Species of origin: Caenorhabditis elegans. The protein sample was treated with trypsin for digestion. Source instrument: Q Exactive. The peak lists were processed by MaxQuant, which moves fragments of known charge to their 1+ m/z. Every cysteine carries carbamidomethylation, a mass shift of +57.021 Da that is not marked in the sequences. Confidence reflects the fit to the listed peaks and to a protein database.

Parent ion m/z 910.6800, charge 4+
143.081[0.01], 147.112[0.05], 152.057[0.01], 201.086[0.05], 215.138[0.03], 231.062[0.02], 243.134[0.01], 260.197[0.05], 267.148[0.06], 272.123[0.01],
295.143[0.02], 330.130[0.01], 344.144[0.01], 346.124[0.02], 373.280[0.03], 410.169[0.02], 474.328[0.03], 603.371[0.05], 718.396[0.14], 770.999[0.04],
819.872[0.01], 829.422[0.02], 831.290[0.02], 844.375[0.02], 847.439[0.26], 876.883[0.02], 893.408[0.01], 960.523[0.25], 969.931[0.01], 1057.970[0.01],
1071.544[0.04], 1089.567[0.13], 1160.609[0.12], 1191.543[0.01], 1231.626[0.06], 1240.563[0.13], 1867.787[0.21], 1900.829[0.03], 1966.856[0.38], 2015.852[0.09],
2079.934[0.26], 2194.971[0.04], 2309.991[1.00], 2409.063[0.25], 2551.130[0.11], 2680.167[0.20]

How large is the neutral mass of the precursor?
The neutral mass is 3638.691 Da, from (m/z − 1.00728) × 4.

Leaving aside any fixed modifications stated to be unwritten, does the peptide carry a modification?
Yes, it bears deamidation on N18.

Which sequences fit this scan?
FFDVDAEQTRHQYDDVLN(deam)DVAAELEDETLLK (0.95)

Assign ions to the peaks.
147.112: y1, 260.197: y2, 373.280: y3, 474.328: y4, 603.371: y5, 718.396: y6, 847.439: y7, 960.523: y8, 1089.567: y9, 1160.609: y10, 295.143: b2, 410.169: b3, 876.883: b14^2, 1867.787: b15, 1966.856: b16, 2079.934: b17, 2194.971: b18, 2309.991: b19, 2409.063: b20, 1240.563: b21^2, 2551.130: b22, 2680.167: b23, 829.422: y7-H2O, 1191.543: b10-H2O, 267.148: a2, 143.081: int. AA, 201.086: int. AE, 215.138: int. TL, 231.062: int. DD, 243.134: int. EL, 272.123: int. AAE, 330.130: int. DVD, 344.144: int. LN(deam)D, 346.124: int. DET

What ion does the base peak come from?
At m/z 2309.991 the ion is b19, which denotes the first 19 residues (FFDVDAEQTRHQYDDVLND), charge 1+.

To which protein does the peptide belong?
Nuclear anchorage protein 1 (anc-1, Q9N4M4), residues 3714 to 3744.

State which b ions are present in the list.
b2, b3, b14, b15, b16, b17, b18, b19, b20, b21, b22 and b23.